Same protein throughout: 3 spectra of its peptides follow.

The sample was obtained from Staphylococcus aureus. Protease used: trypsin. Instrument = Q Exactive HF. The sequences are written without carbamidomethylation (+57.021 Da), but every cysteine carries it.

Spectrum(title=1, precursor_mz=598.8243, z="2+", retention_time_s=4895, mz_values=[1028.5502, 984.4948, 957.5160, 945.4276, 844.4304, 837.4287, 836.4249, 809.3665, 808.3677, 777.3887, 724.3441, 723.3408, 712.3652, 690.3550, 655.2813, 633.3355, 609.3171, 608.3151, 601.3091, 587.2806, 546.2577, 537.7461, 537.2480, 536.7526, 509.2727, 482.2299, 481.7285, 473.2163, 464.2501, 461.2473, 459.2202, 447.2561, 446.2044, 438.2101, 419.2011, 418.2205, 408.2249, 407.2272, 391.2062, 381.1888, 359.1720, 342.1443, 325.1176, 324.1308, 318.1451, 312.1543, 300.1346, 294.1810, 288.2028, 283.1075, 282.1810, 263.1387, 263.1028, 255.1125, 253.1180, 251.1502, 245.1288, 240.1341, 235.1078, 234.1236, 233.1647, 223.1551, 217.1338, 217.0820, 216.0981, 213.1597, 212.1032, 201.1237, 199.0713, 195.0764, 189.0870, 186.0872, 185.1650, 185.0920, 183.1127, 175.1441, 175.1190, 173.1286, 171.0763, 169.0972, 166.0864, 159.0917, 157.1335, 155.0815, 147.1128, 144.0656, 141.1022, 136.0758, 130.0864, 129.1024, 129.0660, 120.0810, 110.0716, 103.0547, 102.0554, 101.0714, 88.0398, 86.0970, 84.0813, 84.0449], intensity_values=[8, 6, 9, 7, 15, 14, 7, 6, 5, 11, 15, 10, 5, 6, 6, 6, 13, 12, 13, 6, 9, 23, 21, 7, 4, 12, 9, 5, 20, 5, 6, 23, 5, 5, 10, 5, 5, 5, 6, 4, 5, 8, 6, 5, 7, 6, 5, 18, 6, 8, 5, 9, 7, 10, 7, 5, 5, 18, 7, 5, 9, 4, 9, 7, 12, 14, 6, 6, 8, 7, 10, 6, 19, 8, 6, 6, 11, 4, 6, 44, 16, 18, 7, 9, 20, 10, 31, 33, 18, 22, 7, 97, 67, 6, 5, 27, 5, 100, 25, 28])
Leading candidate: APALGSVHGPYK, confident, 99%
Fragment annotation: immonium L/I 86.0970, immonium H 110.0716, b2 169.0972, immonium Y 136.0758, a2 141.1022, immonium K-NH3 84.0813, y1-H2O 129.1024, y1 147.1128, y4 464.2501, y1-NH3 130.0864, b3 240.1341, y8 844.4304, y5 601.3091, y9 957.5160, y10 1028.5502, int. GPY 318.1451, int. VHGP 391.2062, y3 407.2272, int. PAL 282.1810, int. GSVH 381.1888

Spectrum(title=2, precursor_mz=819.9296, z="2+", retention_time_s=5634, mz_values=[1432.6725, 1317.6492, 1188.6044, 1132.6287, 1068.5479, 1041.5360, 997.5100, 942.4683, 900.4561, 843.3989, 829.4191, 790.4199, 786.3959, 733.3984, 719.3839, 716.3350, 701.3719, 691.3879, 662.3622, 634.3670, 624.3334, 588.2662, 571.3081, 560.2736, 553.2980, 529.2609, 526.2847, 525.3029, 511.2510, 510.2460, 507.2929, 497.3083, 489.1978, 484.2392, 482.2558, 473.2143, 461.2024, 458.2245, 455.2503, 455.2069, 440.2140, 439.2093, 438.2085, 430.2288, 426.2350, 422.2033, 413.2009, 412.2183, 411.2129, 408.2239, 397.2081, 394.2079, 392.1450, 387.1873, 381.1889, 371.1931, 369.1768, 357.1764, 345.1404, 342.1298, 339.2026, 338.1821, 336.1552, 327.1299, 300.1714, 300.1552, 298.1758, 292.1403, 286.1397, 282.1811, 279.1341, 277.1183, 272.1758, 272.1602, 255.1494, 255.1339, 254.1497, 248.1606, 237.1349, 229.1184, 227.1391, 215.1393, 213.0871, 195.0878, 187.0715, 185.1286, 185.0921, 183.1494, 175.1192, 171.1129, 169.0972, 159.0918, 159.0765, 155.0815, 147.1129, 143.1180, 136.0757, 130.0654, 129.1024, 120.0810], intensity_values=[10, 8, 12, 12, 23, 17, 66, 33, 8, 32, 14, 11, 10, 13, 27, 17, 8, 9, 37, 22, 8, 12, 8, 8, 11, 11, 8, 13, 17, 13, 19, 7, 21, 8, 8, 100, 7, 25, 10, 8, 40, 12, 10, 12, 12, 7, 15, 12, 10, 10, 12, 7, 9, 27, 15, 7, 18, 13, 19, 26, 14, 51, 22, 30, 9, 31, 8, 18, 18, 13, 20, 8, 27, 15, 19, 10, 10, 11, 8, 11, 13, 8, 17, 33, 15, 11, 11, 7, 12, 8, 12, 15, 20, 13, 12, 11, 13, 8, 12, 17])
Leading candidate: TGIDALAPALGSVHGPY, confident, 99%
Fragment annotation: y4 473.2143, y10 997.5100, b5-H2O 440.2140, int. IDA 300.1552, b4 387.1873, b5 458.2245, y11 1068.5479, y3 336.1552, y2 279.1341, b2 159.0765, b4-H2O 369.1768, int. HGP 292.1403, int. GID 286.1397, y7 716.3350, int. GSVH 381.1889, b3 272.1602, y8 829.4191, int. PALG 339.2026, int. LAP 282.1811, int. PALGSV 525.3029, int. GIDA 357.1764, immonium Y 136.0757, int. PALGS 426.2350, a5 430.2288, b6-H2O 553.2980, b3-H2O 254.1497, y4-H2O 455.2069, b6 571.3081, b7-H2O 624.3334, y9 900.4561, int. DALA 371.1931

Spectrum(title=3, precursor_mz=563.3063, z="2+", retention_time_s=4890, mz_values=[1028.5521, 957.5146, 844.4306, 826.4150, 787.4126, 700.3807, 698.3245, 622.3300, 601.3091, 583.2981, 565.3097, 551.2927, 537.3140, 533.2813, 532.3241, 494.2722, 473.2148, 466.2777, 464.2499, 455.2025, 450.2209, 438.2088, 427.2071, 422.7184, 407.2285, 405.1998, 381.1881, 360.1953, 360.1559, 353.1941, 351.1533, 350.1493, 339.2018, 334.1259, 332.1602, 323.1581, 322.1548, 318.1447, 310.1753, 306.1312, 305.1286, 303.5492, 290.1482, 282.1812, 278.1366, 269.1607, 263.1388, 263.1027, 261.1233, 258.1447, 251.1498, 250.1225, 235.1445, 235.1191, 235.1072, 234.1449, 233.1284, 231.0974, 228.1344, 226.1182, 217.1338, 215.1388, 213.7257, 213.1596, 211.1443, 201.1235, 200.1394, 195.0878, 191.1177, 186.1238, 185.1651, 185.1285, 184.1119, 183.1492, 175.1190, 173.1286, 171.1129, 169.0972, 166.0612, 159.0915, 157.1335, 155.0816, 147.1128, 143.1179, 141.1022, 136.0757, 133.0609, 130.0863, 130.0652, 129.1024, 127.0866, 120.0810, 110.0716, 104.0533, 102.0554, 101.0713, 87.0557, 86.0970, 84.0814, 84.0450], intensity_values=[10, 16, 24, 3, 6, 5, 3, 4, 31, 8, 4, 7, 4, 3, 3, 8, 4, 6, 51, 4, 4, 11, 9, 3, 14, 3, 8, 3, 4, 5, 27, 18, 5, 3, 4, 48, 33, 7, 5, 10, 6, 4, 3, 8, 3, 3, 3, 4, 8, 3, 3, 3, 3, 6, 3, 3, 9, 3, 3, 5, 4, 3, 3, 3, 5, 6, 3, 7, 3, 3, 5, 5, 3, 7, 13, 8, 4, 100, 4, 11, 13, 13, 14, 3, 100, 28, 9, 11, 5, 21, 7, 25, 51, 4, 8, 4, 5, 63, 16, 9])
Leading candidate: PALGSVHGPYK, confident, 99%
Fragment annotation: a2 141.1022, b2 169.0972, immonium L/I 86.0970, immonium H 110.0716, y4 464.2499, y5 601.3091, immonium Y 136.0757, y8 844.4306, y1-H2O 129.1024, immonium K-NH3 84.0814, y9 957.5146, y3 407.2285, y1 147.1128, int. AL-CO 157.1335, int. GP 155.0816, y1-NH3 130.0863, y10 1028.5521, int. PY-CO 233.1284, int. GSVH 381.1881, b3 282.1812, int. PY 261.1233, int. GPY 318.1447, int. GP-CO 127.0866, int. HG 195.0878, y7 787.4126, y6 700.3807, int. AL 185.1285, b4 339.2018, y2 310.1753, int. LG 171.1129, int. HGPY 455.2025, y8^2+ 422.7184, int. LGS 258.1447, y8-H2O 826.4150, int. LG-CO 143.1179, b8^2+ 360.1953

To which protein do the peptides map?
Fructose-bisphosphate aldolase (fba, P67477).

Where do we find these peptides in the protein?
TGIDALAPALGSVHGPY (168-184), APALGSVHGPYK (174-185), PALGSVHGPYK (175-185).

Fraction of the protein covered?
Together they cover 18 out of 286 residues (6%).